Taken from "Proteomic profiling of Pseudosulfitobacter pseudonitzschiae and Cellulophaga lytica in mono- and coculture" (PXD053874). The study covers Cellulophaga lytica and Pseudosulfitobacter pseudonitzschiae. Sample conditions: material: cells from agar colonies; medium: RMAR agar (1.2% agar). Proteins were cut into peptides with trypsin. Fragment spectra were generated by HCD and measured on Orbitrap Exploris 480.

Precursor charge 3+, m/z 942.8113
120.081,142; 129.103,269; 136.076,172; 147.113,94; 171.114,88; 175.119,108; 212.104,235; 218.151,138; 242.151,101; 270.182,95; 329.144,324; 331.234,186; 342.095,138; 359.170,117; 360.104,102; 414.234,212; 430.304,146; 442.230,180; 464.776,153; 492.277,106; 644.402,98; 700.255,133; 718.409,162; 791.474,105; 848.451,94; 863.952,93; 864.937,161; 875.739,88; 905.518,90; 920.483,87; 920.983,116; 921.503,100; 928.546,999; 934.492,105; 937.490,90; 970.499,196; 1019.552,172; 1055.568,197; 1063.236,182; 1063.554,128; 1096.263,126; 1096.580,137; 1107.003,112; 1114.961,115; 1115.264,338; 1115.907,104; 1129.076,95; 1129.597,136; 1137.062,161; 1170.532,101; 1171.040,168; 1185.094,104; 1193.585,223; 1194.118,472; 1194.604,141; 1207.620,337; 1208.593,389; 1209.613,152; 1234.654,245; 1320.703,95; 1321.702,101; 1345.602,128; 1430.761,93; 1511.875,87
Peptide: EDDPNFGIVLKDYLGMNNFDVVLAK (0.99)
PTMs: none; Cleavages seen: 13 of 24; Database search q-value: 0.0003; From protein: Two component transcriptional regulator, winged helix family (Celly_3283, F0RF83); Position in protein: 12-36; Observed mass: 2825.412 Da; Peptide ends: one end was not made by the enzyme; Residues whose order the peaks leave open: E1-D3, P4-V9, K11-Y13, G15-M16, D20-V21
Peak labels: y(1) +K = 147.113, y(2) +A = 218.151, y(3) +L = 331.234, y(4) +V = 430.304, y(6) +DV = 644.402, y(7) +F = 791.474, y(8) +N = 905.518, y(9) +N = 1019.552, y(11) +GM = 1207.620, y(12) +L = 1320.703, y(15)++ +KDY = 863.952, y(16)++ +L = 920.483, b(3) +EDD = 360.104, y(1)-H2O = 129.103, b(3)-H2O = 342.095, b(6)-H2O = 700.255, int GIV = 270.182, int PNF = 359.170, imm. F = 120.081, imm. Y = 136.076, y(16)++ 13C = 920.983, y(12) 13C = 1321.702